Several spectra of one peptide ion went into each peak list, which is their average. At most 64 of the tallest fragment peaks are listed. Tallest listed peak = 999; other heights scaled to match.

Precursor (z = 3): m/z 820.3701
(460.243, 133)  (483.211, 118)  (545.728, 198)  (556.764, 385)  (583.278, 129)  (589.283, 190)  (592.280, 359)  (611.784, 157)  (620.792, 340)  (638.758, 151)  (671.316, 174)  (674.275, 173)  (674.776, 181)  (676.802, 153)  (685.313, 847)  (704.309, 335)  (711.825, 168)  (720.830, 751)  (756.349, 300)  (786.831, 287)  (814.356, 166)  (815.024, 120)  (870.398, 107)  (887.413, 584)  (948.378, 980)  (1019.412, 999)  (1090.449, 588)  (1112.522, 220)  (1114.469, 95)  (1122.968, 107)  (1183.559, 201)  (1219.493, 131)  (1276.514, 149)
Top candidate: TLYLHDGSPQAGEAAEDDEDIGR, probability 0.99
PTMs: none
Elemental formula: C102H155N29O42
Calculated mass: 2458.0884 Da
Cleavages seen: 12 of 22
Annotated peaks: 460.243 is y4 | 483.211 is PQAGE internal | 545.728 is y10^2 | 556.764 is b10^2 | 583.278 is b11-H2O^2 | 589.283 is y5 | 592.280 is b11^2 | 611.784 is b12-H2O^2 | 620.792 is b12^2 | 638.758 is y12^2 | 674.275 is y13^2 | 674.776 is y13^2+i | 676.802 is b13-NH3^2 | 685.313 is b13^2 | 704.309 is y6 | 711.825 is b14-H2O^2 | 720.830 is b14^2 | 756.349 is b15^2 | 786.831 is y15^2 | 814.356 is prec-H2O^3 | 887.413 is b8 | 948.378 is y8 | 1019.412 is y9 | 1090.449 is y10 | 1112.522 is b10 | 1114.469 is b21^2 | 1122.968 is y21^2 | 1183.559 is b11 | 1219.493 is y11 | 1276.514 is y12

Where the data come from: Source species: Zea mays. Note that fragmentation was by CID.